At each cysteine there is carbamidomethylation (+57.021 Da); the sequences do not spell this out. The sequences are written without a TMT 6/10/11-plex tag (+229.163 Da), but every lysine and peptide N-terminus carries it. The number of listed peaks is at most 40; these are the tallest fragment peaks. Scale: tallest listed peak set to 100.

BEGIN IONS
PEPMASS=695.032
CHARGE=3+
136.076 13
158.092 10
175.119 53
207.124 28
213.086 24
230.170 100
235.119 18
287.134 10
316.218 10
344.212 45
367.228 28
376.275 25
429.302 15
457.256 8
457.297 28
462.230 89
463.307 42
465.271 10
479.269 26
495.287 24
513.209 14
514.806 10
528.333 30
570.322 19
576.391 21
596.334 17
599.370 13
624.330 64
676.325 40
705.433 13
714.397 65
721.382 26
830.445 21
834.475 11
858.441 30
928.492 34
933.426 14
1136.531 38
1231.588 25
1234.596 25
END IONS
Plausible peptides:
1. HQEPHYDIEEISK (near certain, 99%)
Modified residues: only the fixed ones | Molecular formula: C87[13C]8H145N21[15N]2O29 | Share of listed intensity explained: 47% | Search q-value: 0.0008
Peak labels:
immonium Y	136.08
cleaved tag	230.17
y4-H2O++	344.21
b1	367.23
y1	376.28
y2	463.31
b2	495.29
int. PHYD	513.21
y3	576.39
a3	596.33
b3	624.33
y4	705.43
b4	721.38
a5	830.45
y5	834.48
b5	858.44
b7	1136.53

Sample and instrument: Digested with trypsin. Spectra from Q Exactive HF. Peaks come from MaxQuant's processed lists, in which most multiply charged fragments are given as 1+.